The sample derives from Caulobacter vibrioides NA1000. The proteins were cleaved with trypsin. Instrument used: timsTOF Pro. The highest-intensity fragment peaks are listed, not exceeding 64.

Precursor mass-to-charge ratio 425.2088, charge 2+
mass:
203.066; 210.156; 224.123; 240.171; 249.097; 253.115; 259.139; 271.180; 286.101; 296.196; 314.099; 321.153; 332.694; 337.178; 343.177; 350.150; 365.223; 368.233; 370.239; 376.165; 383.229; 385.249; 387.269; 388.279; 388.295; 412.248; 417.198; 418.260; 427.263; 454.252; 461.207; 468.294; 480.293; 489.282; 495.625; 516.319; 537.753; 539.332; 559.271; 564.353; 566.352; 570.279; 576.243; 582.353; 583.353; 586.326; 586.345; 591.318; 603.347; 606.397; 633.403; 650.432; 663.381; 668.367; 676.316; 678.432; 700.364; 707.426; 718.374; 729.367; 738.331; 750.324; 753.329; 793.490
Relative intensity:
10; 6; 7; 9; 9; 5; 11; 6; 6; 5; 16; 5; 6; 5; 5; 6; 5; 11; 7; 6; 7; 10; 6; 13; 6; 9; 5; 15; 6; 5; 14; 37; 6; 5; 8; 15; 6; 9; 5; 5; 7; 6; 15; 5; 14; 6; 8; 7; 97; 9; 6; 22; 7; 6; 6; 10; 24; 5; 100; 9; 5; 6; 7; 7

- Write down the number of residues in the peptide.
  7 residues in total.

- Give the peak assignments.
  {"y3-NH3": 370.24, "y3": 387.27, "y4": 516.32, "b5": 576.24, "y5-NH3": 586.33, "y5": 603.35, "y6-H2O": 700.36, "y6": 718.37}

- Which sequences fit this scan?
  MDSELVR
Posterior probability: 0.99
Alternative assignments: none in contention